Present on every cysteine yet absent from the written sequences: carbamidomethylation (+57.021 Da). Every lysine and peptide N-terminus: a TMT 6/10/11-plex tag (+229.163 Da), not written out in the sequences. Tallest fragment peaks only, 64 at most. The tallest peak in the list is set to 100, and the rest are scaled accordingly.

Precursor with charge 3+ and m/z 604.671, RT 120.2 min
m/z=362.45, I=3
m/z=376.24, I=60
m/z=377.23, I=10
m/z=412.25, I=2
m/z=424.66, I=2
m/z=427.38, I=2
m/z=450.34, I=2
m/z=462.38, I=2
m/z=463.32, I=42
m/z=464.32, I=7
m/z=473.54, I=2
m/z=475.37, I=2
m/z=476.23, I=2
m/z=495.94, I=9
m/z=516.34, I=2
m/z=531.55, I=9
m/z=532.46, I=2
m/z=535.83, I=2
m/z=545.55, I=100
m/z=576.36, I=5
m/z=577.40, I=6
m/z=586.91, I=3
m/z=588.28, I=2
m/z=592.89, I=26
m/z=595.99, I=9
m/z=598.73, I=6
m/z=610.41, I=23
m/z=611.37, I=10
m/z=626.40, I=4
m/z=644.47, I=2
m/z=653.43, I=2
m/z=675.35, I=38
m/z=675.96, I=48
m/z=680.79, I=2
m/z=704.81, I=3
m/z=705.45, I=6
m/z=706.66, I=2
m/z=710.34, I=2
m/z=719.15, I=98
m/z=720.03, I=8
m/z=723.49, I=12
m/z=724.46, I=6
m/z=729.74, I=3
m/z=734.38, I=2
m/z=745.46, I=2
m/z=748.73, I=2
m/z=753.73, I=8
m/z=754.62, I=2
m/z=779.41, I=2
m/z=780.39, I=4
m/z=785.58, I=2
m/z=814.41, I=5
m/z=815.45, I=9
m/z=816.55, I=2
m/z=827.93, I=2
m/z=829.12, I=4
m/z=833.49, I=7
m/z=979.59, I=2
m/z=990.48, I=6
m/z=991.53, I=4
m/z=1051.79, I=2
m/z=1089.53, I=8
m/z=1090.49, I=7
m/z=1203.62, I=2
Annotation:
b8^2 545.55
b11^2 719.15
y1 376.24
y2 463.32
b10^2 675.35
b9-18^2 592.89
y3 610.41
y4 723.49
y1 iso1 377.23
y3 iso1 611.37
b7^2 495.94
b8 1089.53
y2 iso1 464.32
b8 iso1 1090.49
b7 990.48
y4-18 705.45
y4 iso1 724.46
b7 iso1 991.53
b4-18 626.40
y4^2 362.45
b4 644.47
Peptide call: LDSVACDVLFSK
P(correct): 99%
Other candidates: none found
Modifications: only the fixed ones | Source protein: E3 ubiquitin-protein ligase UBR4 (UBR4, Q5T4S7) | Location: 948-959 | Observed mass: 1810.991 Da | Order not fixed by the main ion series: L1-V4, A5-D7

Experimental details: Sample from Homo sapiens. Experimental condition: fraction: 18. Protein digestion was performed with trypsin. Mass spectrometer: Orbitrap Fusion Lumos. Fragmentation method: CID. Fragment m/z values are accurate only to about 0.5.